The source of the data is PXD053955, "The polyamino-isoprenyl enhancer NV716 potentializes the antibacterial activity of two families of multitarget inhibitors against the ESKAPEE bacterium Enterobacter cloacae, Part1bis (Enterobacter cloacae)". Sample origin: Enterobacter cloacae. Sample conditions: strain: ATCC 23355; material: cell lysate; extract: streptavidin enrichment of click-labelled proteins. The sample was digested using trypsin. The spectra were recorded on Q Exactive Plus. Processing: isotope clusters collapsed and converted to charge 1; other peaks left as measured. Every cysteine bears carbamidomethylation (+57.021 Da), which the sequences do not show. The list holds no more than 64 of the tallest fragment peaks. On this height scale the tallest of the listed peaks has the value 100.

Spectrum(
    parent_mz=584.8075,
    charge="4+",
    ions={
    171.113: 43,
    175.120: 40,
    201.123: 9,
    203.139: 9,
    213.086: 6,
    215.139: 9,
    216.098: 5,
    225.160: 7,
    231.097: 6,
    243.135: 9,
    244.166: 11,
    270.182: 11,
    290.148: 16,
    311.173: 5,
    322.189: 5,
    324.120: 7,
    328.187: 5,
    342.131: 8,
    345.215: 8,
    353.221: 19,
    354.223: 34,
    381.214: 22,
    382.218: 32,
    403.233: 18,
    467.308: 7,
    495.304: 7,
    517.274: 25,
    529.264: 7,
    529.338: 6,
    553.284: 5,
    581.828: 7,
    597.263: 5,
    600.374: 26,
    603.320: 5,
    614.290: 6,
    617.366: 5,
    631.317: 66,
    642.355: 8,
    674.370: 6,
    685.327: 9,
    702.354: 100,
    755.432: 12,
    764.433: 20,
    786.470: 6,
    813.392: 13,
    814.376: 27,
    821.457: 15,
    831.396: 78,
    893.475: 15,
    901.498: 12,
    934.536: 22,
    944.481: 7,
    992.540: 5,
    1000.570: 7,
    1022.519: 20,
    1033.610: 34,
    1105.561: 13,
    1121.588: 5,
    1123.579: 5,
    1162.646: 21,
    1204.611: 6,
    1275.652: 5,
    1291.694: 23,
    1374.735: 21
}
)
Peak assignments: 171.11 = b2, 175.12 = y1, 201.12 = internal VT, 213.09 = internal TE-18, 215.14 = internal TL, 231.10 = internal TE, 243.14 = internal EL, 270.18 = b3, 290.15 = y2, 322.19 = internal LAH, 353.22 = b4-18, 403.23 = y3, 517.27 = y4, 581.83 = b11^2, 614.29 = y5-17, 631.32 = y5, 685.33 = y6-17, 702.35 = y6, 813.39 = y7-18, 814.38 = y7-17, 821.46 = b8, 831.40 = y7, 934.54 = b9, 944.48 = y8, 1033.61 = b10, 1162.65 = b11, 1291.69 = b12, 1374.74 = b13-18
Top candidate: VAVTELAHIVEETLEANNLDR (very high, 99%)
Modified residues: none; Precursor error: -0.5 ppm; Explained intensity: 64%; Cleavages seen: 15 of 20; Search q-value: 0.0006; Organism: Enterobacter cloacae; Measured neutral mass: 2335.201 Da